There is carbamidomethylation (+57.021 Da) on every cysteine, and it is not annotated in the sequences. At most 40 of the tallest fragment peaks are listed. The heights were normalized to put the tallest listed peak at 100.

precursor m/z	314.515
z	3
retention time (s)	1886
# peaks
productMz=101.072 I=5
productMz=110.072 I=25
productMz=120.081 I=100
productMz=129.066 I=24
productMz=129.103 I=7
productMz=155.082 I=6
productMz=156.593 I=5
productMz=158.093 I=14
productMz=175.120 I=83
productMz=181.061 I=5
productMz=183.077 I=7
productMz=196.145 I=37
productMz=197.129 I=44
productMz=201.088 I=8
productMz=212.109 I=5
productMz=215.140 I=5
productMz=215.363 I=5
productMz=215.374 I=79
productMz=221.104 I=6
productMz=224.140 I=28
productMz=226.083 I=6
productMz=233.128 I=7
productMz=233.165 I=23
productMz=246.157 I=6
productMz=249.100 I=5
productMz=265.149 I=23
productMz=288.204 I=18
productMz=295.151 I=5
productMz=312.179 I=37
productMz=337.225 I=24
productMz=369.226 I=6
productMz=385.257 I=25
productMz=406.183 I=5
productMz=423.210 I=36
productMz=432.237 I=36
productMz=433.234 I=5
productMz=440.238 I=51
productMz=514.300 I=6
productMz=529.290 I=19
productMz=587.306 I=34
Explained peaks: a1 101.072, H immonium 110.072, F immonium 120.081, y2 2+ 156.593, y1-NH3 158.093, y1 175.120, y3-NH3 2+ 212.109, b2-H2O 224.140, y2-NH3 295.151, y2 312.179, b3-H2O 337.225, y3-NH3 423.210, y3 440.238, y4 587.306
Best candidate: QILFQHR, firm, 98%
Modifications: none; Chemical formula: C43H68N14O10; Monoisotopic mass: 940.5243 Da; Intensity explained: 52%; Bonds covered: 4 of 6; Protein match: E3 UFM1-protein ligase 1 (UFL1, O94874); Protein positions: 663-669

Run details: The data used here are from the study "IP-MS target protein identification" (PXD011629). Recorded for this sample: material: SDS-PAGE gel band of immunoprecipitate; treatment: immunoprecipitation with monoclonal antibody; extract: antibody pull-down, in-gel digest. The proteins underwent trypsin digestion. The data were collected using HCD fragmentation.